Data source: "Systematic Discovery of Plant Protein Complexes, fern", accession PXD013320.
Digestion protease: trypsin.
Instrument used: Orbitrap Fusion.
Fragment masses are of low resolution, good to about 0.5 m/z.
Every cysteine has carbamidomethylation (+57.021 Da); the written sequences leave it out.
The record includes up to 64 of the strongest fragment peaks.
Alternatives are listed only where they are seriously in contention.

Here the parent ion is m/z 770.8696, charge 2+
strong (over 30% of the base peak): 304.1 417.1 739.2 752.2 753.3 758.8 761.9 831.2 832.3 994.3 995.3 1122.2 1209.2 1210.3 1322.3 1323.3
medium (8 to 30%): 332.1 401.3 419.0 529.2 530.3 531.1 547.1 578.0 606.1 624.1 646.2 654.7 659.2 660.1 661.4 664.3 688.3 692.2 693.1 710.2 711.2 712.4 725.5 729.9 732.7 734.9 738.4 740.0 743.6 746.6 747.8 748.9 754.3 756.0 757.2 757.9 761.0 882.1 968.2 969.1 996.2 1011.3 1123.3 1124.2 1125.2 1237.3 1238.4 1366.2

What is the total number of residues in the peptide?
13 residues.

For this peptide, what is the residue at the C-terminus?
Arginine (R).

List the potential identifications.
AM[+15.9949]ISQYGDEIIER
Chance of being right: 99%

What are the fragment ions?
304.1 = y2+ or a3+; 332.1 = b3+; 417.1 = y3+; 419.0 = b4+; 529.2 = b5-H2O+; 530.3 = y4+; 547.1 = b5+; 659.2 = y5+; 692.2 = b6-H2O+; 693.1 = b6-NH3+; 710.2 = b6+; 757.2 = y6-NH3+; 761.9 = prec-H2O++; 831.2 = y7+; 882.1 = b8+; 994.3 = y8+; 995.3 = y8+ iso1; 1011.3 = b9+; 1122.2 = y9+; 1123.3 = y9+ iso1; 1124.2 = b10+; 1125.2 = b10+ iso1; 1209.2 = y10+; 1210.3 = y10+ iso1; 1237.3 = b11+; 1322.3 = y11+; 1323.3 = y11+ iso1